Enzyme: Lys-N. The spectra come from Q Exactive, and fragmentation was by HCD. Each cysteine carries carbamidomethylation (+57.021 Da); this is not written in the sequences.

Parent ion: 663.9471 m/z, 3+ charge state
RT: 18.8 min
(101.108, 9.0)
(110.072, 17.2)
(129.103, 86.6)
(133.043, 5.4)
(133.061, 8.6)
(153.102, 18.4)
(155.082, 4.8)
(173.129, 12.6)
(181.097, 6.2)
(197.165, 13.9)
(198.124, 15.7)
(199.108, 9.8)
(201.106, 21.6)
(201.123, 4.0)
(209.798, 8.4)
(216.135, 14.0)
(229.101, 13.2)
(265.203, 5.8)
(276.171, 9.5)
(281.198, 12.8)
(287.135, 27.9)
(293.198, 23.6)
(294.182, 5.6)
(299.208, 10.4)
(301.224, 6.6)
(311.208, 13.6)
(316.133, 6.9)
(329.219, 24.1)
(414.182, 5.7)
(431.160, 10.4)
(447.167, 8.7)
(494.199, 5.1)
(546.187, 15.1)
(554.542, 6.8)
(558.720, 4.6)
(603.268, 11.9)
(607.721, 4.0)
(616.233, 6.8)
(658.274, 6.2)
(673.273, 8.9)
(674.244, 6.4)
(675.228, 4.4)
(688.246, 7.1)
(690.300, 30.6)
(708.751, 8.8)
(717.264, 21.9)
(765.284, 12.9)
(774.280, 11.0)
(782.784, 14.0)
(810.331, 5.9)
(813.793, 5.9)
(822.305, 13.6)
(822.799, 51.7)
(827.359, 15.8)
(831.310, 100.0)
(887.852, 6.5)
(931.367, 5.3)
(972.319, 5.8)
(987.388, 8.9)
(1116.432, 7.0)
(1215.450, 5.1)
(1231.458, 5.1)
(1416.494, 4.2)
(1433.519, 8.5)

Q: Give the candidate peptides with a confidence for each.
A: KSIPMSDDECHSRCPGN, probability 0.99

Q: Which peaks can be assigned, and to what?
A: 133.061 y1 +N; 287.135 y3 +PG; 447.167 y4 +C; 603.268 y5 +R; 690.300 y6 +S; 827.359 y7 +H; 414.182 y7^2+; 987.388 y8 +C; 494.199 y8^2+; 1116.432 y9 +E; 558.720 y9^2+; 1231.458 y10 +D; 616.233 y10^2+; 1433.519 y12 +SD; 717.264 y12^2+; 782.784 y13^2+ +M; 831.310 y14^2+ +P; 554.542 y14^3+; 887.852 y15^2+ +I; 931.367 y16^2+ +S; 216.135 b2 +KS; 329.219 b3 +I; 673.273 y6-NH3; 810.331 y7-NH3; 607.721 y10-NH3^2+; 1416.494 y12-NH3; 708.751 y12-NH3^2+; 822.305 y14-H2O^2+; 822.799 y14-NH3^2+; 198.124 b2-H2O; 199.108 b2-NH3; 311.208 b3-H2O; 101.108 a1; 301.224 a3; 658.274 precursor-NH3^3+; 155.082 internal PG; 173.129 internal SI-CO; 201.106 internal PM-CO; 201.123 internal SI; 229.101 internal PM; 316.133 internal PMS; 431.160 internal PMSD; 546.187 internal PMSDD; 675.228 internal PMSDDE; 110.072 imm. H; 133.043 imm. C(cam)